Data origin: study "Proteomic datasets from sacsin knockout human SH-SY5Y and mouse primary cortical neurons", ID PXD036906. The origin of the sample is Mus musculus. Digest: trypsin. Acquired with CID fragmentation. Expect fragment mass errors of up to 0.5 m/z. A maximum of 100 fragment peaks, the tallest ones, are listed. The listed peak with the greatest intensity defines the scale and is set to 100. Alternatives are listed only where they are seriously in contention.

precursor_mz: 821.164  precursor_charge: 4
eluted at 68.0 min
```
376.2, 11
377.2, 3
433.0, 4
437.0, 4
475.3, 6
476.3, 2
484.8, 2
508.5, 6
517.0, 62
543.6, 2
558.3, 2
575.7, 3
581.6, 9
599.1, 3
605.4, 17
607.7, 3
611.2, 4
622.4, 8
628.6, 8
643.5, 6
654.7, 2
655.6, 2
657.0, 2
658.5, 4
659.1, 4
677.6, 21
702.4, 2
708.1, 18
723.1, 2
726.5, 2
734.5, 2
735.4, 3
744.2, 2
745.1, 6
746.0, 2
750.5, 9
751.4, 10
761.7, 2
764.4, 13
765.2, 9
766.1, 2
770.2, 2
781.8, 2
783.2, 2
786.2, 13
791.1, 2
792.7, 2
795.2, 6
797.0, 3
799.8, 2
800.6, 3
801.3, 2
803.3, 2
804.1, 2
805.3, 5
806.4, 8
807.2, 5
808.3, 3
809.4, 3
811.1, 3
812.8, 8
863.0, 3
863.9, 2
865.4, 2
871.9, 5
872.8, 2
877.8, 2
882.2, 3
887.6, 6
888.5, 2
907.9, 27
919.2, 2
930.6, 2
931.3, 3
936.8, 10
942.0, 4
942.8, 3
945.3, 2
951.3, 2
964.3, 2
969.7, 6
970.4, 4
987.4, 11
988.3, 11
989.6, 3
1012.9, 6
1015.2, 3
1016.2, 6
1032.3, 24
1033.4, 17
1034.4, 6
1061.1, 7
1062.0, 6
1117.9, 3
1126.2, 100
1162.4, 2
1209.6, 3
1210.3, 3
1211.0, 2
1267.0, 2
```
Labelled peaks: 376.2 (y(1)), 475.3 (y(2)), 622.4 (y(3)), 750.5 (y(4)), 1032.3 (y(7)), 517.0 (y(7)^2), 581.6 (y(8)^2), 708.1 (b(10)^2), 764.4 (b(11)^2), 907.9 (b(14)^2), 987.4 (b(15)^2), 605.4 (y(3)-NH3), 377.2 (y(1) isotope), 476.3 (y(2) isotope), 1033.4 (y(7) isotope)
Top candidate: (tmt)-AYH(cam)EQLSVAEITNAC(cam)FEPANQM(ox)VK(tmt)
Match probability: 0.70